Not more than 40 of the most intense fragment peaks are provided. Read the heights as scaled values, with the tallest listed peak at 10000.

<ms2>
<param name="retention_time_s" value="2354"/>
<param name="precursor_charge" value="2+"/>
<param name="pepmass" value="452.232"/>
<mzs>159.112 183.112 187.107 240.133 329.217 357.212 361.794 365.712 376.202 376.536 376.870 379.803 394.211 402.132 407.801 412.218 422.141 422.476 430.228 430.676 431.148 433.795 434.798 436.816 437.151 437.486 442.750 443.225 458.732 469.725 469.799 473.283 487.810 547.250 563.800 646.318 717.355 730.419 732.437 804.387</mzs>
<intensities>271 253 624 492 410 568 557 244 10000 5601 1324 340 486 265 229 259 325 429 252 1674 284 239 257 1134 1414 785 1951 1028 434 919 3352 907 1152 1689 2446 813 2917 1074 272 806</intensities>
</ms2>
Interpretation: VSAVVHEY (99%)
Modified residues: none; Molecular formula: C41H62N10O13; Explained intensity: 20%; Backbone bonds with an ion: 4 of 7; Protein match: Sterol O-acyltransferase 1 (SOAT1, P35610); Taxon: Homo sapiens
Peak assignments:
717.355	y6
547.250	y4
443.225	parent-H2O(2+)
646.318	y5
804.387	y7
187.107	b2
357.212	b4
240.133	b3-H2O
329.217	a4
159.112	a2

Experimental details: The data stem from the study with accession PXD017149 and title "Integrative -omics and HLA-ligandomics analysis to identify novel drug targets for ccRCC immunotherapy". The sample originates from Homo sapiens. Sample conditions: material: tumor tissue; clinical group: clear cell renal cell carcinoma; extract: HLA class I peptides (W6/32 immunoprecipitation). A protease was not used on the sample before the peptides were measured. MS/MS on LTQ Orbitrap, fragmentation by CID.